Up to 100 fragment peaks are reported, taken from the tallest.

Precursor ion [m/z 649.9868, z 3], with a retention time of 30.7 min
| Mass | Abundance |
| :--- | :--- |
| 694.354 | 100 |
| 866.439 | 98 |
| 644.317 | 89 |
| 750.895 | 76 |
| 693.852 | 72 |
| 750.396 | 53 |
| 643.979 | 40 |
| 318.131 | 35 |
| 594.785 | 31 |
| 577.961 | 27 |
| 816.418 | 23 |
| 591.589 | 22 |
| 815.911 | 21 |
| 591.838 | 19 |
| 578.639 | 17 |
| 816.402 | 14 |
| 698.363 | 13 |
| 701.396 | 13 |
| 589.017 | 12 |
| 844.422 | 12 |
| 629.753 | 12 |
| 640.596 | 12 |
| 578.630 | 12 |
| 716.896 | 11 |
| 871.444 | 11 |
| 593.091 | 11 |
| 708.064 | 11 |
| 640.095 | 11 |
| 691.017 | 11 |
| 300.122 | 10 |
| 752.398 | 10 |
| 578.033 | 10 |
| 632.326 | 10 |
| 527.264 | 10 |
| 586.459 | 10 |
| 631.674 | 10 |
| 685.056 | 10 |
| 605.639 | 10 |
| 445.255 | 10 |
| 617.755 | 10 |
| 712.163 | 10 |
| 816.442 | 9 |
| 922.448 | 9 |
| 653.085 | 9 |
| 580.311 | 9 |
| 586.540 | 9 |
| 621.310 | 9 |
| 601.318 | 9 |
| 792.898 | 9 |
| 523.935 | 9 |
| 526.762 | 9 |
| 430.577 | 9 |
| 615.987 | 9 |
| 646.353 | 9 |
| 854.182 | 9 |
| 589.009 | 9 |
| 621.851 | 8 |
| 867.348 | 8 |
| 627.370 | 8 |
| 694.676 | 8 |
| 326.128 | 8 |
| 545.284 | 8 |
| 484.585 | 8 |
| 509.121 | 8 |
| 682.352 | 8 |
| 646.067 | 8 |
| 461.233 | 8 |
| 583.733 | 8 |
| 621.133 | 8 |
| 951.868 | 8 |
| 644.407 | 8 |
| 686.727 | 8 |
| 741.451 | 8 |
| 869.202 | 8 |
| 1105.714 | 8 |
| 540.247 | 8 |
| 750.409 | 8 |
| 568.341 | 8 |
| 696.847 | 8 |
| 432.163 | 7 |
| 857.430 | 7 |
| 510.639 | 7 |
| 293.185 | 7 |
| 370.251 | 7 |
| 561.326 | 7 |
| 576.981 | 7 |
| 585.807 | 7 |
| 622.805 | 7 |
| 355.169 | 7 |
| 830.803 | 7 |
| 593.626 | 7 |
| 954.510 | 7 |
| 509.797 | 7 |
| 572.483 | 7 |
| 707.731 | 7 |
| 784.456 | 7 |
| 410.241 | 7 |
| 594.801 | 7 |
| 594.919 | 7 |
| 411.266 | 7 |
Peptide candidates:
#1 SETMLVVHMPRFRTED (highly likely)
Calculated mass: 1946.9343 Da; Mass error: +2.2 ppm; Intensity explained: 48%; Bond coverage: 6 of 15; From protein: Antithrombin-III (Serpinc1, P32261); Residues: 345-360; Species: Mus musculus; Residues the ladder does not order: S1-E2, H8-D16
Interpreted peaks: 300.12 (b3-H2O) | 318.13 (b3) | 561.33 (internal RFRT) | 577.96 (y14+++) | 594.79 (y9++) | 632.33 (b11-H2O++) | 643.98 (parent-H2O+++) | 644.32 (y10++) | 693.85 (y11++) | 694.35 (y11++ isotope) | 750.40 (y12++) | 750.90 (y12++ isotope) | 815.91 (y13++) | 816.42 (y13++ isotope) | 857.43 (y14-H2O++) | 866.44 (y14++) | 922.45 (y15-NH3++)

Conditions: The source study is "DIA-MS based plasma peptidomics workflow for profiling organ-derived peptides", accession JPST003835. The sample comes from Mus musculus. Sample conditions: material: liver; extract: endogenous peptide extract. No protease was used to prepare these peptides. Acquired on timsTOF HT.